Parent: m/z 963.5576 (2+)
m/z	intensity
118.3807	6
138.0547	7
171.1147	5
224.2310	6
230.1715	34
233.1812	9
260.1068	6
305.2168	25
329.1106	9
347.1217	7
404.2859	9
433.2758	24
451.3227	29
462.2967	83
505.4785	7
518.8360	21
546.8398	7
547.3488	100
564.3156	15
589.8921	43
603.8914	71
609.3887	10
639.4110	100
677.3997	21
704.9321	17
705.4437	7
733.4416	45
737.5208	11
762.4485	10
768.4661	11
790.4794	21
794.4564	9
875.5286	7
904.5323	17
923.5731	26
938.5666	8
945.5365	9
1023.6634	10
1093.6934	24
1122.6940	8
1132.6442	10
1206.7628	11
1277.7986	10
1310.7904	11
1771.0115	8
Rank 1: [TMTpro]-QMLLNVEANSAK[TMTpro] (very high)
Mods: a TMTpro tag on the N-terminus and a TMTpro tag on K12 | Elemental formula: C71[13C]14H146N18[15N]4O25S | Theoretical neutral mass: 1925.0901 Da | Share of listed intensity explained: 19% | Bond coverage: 8 of 11 | Neutral mass: 1925.101 Da
Annotation:
  451.32 y1 +K[TMTpro]
  609.39 y3 +SA
  794.46 y5 +AN
  433.28 b1 +[TMTpro]-Q
  564.32 b2 +M
  677.40 b3 +L
  790.48 b4 +L
  904.53 b5 +N
  1132.64 b7 +VE
  305.22 whole tag

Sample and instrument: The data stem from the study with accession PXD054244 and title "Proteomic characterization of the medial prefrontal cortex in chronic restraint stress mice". Origin (species): Mus musculus. Experimental condition: material: medial prefrontal cortex. Proteolytic enzyme: trypsin. Acquisition instrument: Orbitrap Fusion Lumos.